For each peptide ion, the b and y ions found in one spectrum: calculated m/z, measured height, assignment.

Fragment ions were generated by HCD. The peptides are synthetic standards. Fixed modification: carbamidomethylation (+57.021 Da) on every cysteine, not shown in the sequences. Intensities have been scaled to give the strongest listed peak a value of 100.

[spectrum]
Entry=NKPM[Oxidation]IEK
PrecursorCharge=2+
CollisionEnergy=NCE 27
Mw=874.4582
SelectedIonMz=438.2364
147.113:8 = y1
243.145:9 = b2
276.155:2 = y2
317.167:3 = y5++
381.215:7 = y6++
389.239:3 = y3
487.233:7 = b4
536.275:2 = y4
600.317:2 = b5
633.328:100 = y5
729.360:3 = b6
761.423:2 = y6

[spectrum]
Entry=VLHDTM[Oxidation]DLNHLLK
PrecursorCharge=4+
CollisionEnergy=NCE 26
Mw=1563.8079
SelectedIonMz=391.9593
147.113:62 = y1
213.160:9 = b2
255.674:17 = y4++
260.197:47 = y2
312.695:16 = y5++
350.219:11 = b3
367.530:7 = y9+++
369.237:39 = y6++
373.281:24 = y3
414.681:11 = b7++
426.751:47 = y7++
451.559:89 = y11+++
465.246:16 = b4
489.254:100 = y12+++
500.268:21 = y8++
510.340:24 = y4
550.792:6 = y9++
566.293:18 = b5
608.306:35 = y10++
624.383:52 = y5
676.835:21 = y11++
737.467:10 = y6
852.494:18 = y7

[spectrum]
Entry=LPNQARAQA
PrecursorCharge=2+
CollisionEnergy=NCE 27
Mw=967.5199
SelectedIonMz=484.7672
211.144:4 = b2
379.699:3 = y7++
428.225:100 = y8++
440.243:9 = b8++
445.252:3 = y4
453.246:2 = b4
516.289:9 = y5
644.347:8 = y6
758.390:24 = y7
855.443:11 = y8

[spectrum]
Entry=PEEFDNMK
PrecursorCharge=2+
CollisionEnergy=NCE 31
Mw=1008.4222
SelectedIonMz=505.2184
147.113:35 = y1
227.103:55 = b2
278.153:12 = y2
356.145:19 = b3
392.196:24 = y3
503.214:5 = b4
507.223:15 = y4
618.241:15 = b5
654.292:36 = y5
732.284:9 = b6
783.334:87 = y6
863.324:3 = b7
912.377:100 = y7

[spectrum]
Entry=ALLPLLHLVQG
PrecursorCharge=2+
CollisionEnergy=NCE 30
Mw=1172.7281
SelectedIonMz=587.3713
185.128:100 = b2
204.098:25 = y2
298.213:20 = b3
438.769:38 = y8++
495.311:13 = y9++
553.309:11 = y5
666.393:8 = y6
779.477:5 = y7
871.576:7 = b8
876.530:99 = y8
970.645:16 = b9
989.614:13 = y9